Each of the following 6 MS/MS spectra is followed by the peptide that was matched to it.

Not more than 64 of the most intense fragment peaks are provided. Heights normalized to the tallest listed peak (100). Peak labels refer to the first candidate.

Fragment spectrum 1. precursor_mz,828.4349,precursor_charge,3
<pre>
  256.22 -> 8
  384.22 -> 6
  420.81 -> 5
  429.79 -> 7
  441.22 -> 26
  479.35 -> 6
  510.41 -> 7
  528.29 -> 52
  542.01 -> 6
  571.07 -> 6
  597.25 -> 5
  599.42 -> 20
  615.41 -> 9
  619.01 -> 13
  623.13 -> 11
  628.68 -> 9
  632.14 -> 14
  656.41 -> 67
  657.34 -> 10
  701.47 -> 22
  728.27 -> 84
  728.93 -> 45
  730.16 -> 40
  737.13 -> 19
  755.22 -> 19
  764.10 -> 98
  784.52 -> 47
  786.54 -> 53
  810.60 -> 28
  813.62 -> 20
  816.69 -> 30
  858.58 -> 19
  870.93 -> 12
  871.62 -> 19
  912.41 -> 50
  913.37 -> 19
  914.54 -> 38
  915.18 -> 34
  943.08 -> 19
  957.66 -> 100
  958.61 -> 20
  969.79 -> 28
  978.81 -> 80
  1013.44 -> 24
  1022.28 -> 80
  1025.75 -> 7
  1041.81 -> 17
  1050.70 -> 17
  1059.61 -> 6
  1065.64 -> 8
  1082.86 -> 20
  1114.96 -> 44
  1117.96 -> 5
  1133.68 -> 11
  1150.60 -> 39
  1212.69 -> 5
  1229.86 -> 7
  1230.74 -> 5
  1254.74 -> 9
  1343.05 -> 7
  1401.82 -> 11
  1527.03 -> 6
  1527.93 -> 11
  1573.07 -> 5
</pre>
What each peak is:
ion	m/z
y(2) +AR[+10.0083]	256.22
y(3) +Q	384.22
y(4) +G	441.22
y(5) +S	528.29
y(6) +A	599.42
y(7) +G	656.41
y(8) +Q	784.52
y(9) +Q	912.41
y(10) +I	1025.75
y(11) +G	1082.86
y(11)²⁺	542.01
y(12) +F	1229.86
y(15) +PSL	1527.03
y(15)²⁺	764.10
y(16)²⁺ +V	813.62
b(8)	858.58
b(8)²⁺	429.79
b(9) +V	957.66
b(9)²⁺	479.35
b(12) +PSL	1254.74
b(13) +F	1401.82
b(13)²⁺	701.47
b(15)²⁺ +GI	786.54
b(17)²⁺ +QQ	914.54
b(18)²⁺ +G	943.08
b(19)²⁺ +A	978.81
b(20)²⁺ +S	1022.28
b(21)²⁺ +G	1050.70
b(22)²⁺ +Q	1114.96
y(5)-H2O	510.41
y(11)-NH3	1065.64
y(12)-NH3	1212.69
y(15)-H2O²⁺	755.22
b(12)-H2O²⁺	619.01
b(19)-H2O²⁺	969.79
b(21)-H2O²⁺	1041.81
y(12)²⁺ or a(5)	615.41
y(7)+i	657.34
y(9)+i	913.37
b(9)+i	958.61
y(12)+i	1230.74
Sequences that fit: {"R[+10.0083]TFVEGSAVPSLFGIQQGASGQAR[+10.0083]": 0.99}
Error: -0.1 ppm

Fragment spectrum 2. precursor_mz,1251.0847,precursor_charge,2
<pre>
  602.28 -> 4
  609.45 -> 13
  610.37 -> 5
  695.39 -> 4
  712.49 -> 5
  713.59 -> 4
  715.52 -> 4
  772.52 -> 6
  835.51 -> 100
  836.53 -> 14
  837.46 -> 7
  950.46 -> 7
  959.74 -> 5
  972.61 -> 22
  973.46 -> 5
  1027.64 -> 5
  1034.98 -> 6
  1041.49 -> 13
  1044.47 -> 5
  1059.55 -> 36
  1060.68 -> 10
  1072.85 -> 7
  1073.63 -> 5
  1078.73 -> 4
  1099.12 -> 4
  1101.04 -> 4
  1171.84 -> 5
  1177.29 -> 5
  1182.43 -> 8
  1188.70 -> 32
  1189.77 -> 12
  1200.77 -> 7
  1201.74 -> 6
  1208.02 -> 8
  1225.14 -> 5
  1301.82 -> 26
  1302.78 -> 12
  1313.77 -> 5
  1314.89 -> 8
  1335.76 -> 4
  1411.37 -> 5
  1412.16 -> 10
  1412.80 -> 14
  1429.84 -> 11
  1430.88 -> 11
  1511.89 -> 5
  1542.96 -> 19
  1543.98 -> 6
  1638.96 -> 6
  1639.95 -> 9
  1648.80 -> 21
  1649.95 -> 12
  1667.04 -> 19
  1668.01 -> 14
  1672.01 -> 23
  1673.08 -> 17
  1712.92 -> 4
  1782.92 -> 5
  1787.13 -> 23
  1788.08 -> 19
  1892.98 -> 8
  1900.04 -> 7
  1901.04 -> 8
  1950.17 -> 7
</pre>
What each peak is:
ion	m/z
y(5)	609.45
y(7) +PE	835.51
y(8) +H	972.61
y(9) +S	1059.55
y(10) +E	1188.70
y(11) +L	1301.82
y(12) +Q	1429.84
y(13) +L	1542.96
y(14) +E	1672.01
y(15) +D	1787.13
y(16) +I	1900.04
y(20)²⁺	1208.02
b(5)	602.28
b(6) +I	715.52
b(8) +DE	959.74
b(10) +LQ	1200.77
b(11) +L	1313.77
b(14) +ESH	1667.04
b(16) +PE	1892.98
b(17) +G	1950.17
y(12)-NH3	1412.80
b(13)-H2O	1511.89
a(14)	1638.96
y(5)+i	610.37
y(7)+i	836.53
y(8)+i	973.46
y(9)+i	1060.68
y(10)+i	1189.77
b(10)+i	1201.74
y(11)+i	1302.78
y(12)+i	1430.88
y(13)+i	1543.98
b(14)+i	1668.01
y(14)+i	1673.08
y(15)+i	1788.08
y(16)+i	1901.04
Sequences that fit: {"SAEQWIDELQLESHPEGGFYR[+10.0083]": 0.99}
Error: +0.6 ppm

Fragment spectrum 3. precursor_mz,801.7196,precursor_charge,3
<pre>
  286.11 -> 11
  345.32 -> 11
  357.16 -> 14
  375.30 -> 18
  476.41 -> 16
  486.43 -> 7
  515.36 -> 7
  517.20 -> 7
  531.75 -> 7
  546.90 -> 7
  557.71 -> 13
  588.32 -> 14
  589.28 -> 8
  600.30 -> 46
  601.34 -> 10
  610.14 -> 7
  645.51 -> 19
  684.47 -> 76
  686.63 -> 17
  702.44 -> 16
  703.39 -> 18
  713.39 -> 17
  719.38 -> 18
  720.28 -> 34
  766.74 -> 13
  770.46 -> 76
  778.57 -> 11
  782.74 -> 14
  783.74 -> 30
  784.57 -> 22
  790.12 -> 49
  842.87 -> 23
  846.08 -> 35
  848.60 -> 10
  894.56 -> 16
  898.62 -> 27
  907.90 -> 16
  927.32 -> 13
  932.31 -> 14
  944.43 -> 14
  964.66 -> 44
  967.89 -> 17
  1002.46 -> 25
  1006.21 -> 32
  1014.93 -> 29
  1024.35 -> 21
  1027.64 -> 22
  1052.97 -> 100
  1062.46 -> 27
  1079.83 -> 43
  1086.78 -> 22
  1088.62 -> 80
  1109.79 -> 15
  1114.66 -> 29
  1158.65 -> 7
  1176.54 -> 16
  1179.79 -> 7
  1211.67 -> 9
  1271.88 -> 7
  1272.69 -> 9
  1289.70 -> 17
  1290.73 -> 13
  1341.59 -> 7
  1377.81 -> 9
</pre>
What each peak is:
ion	m/z
y(2) +TR[+10.0083]	286.11
y(4) +EA	486.43
y(5) +N	600.30
y(6) +I	713.39
y(7) +G	770.46
y(8) +Q	898.62
y(9) +E	1027.64
y(10) +S	1114.66
y(10)²⁺	557.71
y(12) +NL	1341.59
y(14)²⁺ +DV	778.57
y(15)²⁺ +E	842.87
y(17)²⁺ +GW	964.66
y(19)²⁺ +FT	1088.62
b(3) +NLF	375.30
b(4) +T	476.41
b(6) +GW	719.38
b(7) +E	848.60
b(9) +DV	1062.46
b(9)²⁺	531.75
b(10) +N	1176.54
b(11) +L	1289.70
b(11)²⁺	645.51
b(15)²⁺	846.08
b(18)²⁺ +INE	1024.35
y(18)-H2O²⁺	1006.21
b(5)-H2O	515.36
b(6)-NH3	702.44
b(10)-H2O	1158.65
y(3) or b(3)-H2O	357.16
y(18)²⁺ or b(18)-H2O²⁺	1014.93
y(5)+i	601.34
b(11)+i	1290.73
Sequences that fit: {"NLFTGWEDVNLSEQGINEATR[+10.0083]": 0.99}
Error: -0.3 ppm

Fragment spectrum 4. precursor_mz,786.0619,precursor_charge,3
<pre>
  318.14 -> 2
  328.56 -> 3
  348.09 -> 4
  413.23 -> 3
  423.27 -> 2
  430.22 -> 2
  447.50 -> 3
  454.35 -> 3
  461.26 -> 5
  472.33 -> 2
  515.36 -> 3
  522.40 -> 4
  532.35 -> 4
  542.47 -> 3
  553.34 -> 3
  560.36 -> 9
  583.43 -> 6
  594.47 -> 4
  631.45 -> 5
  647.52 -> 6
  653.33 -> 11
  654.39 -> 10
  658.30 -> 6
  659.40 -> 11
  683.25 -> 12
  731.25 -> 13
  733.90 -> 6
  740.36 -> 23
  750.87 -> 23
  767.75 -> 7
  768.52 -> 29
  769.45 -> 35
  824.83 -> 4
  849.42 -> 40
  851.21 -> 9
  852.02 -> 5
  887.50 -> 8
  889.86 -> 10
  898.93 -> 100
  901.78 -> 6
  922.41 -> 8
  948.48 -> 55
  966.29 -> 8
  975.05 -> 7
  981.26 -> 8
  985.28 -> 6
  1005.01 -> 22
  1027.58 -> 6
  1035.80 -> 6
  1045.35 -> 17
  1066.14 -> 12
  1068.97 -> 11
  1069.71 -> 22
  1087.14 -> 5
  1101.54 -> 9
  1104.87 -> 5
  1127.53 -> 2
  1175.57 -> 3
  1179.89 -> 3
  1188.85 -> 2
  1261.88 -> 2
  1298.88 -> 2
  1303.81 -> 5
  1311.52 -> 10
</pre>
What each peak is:
ion	m/z
y(4)	454.35
y(5) +E	583.43
y(6) +A	654.39
y(7) +D	769.45
y(12)²⁺	683.25
y(13)²⁺ +N	740.36
y(15)²⁺ +MS	849.42
y(16)²⁺ +V	898.93
y(17)²⁺ +V	948.48
y(18)²⁺ +L	1005.01
y(19)²⁺ +E	1069.71
b(3) +FAE	348.09
b(4) +L	461.26
b(5) +V	560.36
b(6) +V	659.40
b(11)	1175.57
b(16)²⁺	887.50
b(19)²⁺ +EDI	1066.14
b(20)²⁺ +A	1101.54
y(9)-H2O	1027.58
a(5)	532.35
a(6)	631.45
Sequences that fit: {"FAELVVMSNPSK[+8.0142]FEDAEDIAK[+8.0142]": 0.99}
Error: -0.0 ppm

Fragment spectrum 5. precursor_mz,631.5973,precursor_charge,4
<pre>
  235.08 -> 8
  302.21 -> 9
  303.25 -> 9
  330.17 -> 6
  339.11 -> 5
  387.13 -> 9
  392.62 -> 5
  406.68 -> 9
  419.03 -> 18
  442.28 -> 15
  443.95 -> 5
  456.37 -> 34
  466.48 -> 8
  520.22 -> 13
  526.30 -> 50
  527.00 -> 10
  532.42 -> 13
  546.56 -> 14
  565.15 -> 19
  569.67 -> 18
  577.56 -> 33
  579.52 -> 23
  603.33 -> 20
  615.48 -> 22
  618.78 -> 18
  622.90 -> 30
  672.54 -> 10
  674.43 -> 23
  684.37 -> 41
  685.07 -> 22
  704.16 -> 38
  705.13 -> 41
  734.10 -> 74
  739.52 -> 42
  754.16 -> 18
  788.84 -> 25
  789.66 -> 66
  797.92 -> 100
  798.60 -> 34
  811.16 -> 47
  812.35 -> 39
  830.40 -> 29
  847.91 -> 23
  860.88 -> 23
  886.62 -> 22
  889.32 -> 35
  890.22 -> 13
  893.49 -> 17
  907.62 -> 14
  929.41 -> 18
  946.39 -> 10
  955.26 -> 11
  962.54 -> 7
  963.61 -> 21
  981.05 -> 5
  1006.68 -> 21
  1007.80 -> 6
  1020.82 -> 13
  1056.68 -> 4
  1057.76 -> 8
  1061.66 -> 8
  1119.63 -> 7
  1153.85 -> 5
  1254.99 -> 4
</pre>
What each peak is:
ion	m/z
y(8)	1020.82
y(12)²⁺	734.10
y(13)²⁺ +Q	797.92
y(13)³⁺	532.42
y(14)²⁺ +V	847.91
y(17)²⁺ +GGT	955.26
b(3) +R[+10.0083]GD	339.11
b(5) +YL	615.48
b(8) +GGT	830.40
b(9) +V	929.41
b(18)²⁺	981.05
y(5)-H2O	674.43
y(7) or b(17)-H2O²⁺	907.62
Sequences that fit: {"R[+10.0083]GDYLGGTVQVIPHITNEIK[+8.0142]ER[+10.0083]": 0.99}
Error: +0.1 ppm

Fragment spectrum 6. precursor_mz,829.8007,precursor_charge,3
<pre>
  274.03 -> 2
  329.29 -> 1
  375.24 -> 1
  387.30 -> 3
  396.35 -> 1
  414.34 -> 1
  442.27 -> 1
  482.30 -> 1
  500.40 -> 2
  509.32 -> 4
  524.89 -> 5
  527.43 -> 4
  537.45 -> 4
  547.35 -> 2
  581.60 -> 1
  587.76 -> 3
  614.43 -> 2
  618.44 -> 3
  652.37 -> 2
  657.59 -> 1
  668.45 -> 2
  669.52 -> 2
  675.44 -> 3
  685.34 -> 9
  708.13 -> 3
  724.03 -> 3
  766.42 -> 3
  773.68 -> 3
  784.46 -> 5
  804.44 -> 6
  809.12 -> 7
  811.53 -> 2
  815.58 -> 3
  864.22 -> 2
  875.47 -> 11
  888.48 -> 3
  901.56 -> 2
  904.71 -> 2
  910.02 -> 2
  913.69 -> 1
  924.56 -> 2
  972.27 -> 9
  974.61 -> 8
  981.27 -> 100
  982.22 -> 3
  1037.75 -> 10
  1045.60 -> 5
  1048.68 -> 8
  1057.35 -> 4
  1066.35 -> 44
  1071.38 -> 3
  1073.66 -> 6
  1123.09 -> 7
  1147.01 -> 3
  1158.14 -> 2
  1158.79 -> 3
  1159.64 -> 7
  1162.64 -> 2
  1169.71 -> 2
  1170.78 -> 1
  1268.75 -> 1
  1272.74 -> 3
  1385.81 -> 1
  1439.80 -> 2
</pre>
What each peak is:
ion	m/z
y(10)	1073.66
y(10)²⁺	537.45
y(11)²⁺ +T	587.76
y(19)²⁺	981.27
y(20)²⁺ +I	1037.75
y(21)²⁺ +G	1066.35
b(6)	527.43
b(15)²⁺	708.13
b(18)²⁺ +PQS	864.22
y(19)-H2O²⁺	972.27
b(6)-H2O	509.32
b(9)-H2O	804.44
b(10)-H2O	875.47
b(17)-H2O²⁺	811.53
b(19)-H2O²⁺	904.71
Sequences that fit: {"ATAIGIPVVAHLGLTPQSVGVMGYK[+8.0142]": 0.90}
Error: -0.3 ppm

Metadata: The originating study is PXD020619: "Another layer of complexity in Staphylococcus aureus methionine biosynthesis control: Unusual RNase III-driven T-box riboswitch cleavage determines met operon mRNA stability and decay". In terms of species, the sample is from Staphylococcus aureus subsp. aureus str. Newman. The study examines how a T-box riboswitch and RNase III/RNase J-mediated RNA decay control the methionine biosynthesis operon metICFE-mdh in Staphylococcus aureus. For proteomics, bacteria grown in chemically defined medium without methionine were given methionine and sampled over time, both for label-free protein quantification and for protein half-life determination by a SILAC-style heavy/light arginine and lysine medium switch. Proteolytic enzyme: trypsin. Fragments were measured at unit resolution, so match them within 0.5 m/z.